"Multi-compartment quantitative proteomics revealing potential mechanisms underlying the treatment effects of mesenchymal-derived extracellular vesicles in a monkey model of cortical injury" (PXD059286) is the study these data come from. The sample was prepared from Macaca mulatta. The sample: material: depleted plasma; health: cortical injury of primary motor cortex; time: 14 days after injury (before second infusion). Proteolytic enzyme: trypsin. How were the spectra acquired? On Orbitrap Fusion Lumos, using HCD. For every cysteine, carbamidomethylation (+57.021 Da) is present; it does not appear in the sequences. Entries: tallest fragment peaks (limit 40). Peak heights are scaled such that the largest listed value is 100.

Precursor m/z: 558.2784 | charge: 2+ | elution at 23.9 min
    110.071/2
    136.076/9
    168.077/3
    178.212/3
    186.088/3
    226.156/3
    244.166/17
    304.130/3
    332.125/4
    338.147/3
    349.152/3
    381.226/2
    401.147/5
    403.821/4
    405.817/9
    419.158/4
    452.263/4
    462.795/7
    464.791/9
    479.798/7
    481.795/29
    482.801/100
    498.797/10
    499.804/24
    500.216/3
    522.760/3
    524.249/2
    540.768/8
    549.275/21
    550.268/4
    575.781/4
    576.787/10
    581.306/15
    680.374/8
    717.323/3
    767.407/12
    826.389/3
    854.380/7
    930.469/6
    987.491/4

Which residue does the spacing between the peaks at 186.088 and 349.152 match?
Taking the difference yields 163.064, in agreement with tyrosine (Y), residue mass 163.063.

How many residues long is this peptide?
10 amino acid residues.

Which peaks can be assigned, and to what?
m/z 110.071: imm. H
m/z 136.076: imm. Y
m/z 168.077: b2-H2O
m/z 186.088: b2
m/z 226.156: y2-H2O
m/z 244.166: y2
m/z 332.125: b3-NH3
m/z 338.147: int(EAH)
m/z 349.152: b3
m/z 381.226: y3
m/z 419.158: b4-NH3
m/z 452.263: y4
m/z 549.275: parent-H2O²⁺
m/z 581.306: y5
m/z 680.374: y6
m/z 717.323: b7-H2O
m/z 767.407: y7
m/z 854.380: b8-H2O
m/z 930.469: y8
m/z 987.491: y9

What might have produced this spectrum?
QGYSVEAHPK
Confidence in the match: 99%

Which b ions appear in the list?
b2 and b3.